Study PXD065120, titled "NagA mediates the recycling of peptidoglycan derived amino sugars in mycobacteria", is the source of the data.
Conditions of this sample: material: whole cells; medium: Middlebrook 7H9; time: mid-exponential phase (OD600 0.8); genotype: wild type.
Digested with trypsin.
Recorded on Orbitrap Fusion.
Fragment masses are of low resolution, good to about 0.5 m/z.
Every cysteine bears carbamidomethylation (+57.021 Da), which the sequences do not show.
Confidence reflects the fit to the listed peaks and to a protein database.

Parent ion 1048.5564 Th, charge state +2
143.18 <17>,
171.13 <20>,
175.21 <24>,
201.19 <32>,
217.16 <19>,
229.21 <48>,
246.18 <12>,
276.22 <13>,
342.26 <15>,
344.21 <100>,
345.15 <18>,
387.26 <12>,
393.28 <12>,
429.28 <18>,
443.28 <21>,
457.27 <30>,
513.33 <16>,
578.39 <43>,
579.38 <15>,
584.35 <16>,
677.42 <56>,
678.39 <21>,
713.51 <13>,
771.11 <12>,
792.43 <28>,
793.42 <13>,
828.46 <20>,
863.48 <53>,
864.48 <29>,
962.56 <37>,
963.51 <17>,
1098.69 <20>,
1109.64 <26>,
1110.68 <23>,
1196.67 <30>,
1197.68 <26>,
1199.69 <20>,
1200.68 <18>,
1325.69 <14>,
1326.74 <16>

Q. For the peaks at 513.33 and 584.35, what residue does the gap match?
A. The step is 71.02; alanine (A) has residue mass 71.04 and matches it.

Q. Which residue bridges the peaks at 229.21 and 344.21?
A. With a residue mass of 115.03, aspartate (D) matches the gap of 115.00.

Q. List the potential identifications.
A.
- DLDIVPMITGTQVEAPVAAR - 0.99

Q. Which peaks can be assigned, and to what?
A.
175.21,y1
201.19,a2
229.21,b2
246.18,y2
344.21,b3
429.28,a4
457.27,b4
513.33,y5
584.35,y6
713.51,y7
771.11,y15²⁺
1098.69,y11
1199.69,y12
1200.68,y12 M+1

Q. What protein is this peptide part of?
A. Uncharacterized protein (MSMEI_1229, I7F7Z3), residues 426 to 445.

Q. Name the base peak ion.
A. m/z 344.21 = b3; the first 3 residues (DLD), charge 1+.

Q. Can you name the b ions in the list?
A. b2, b3 and b4.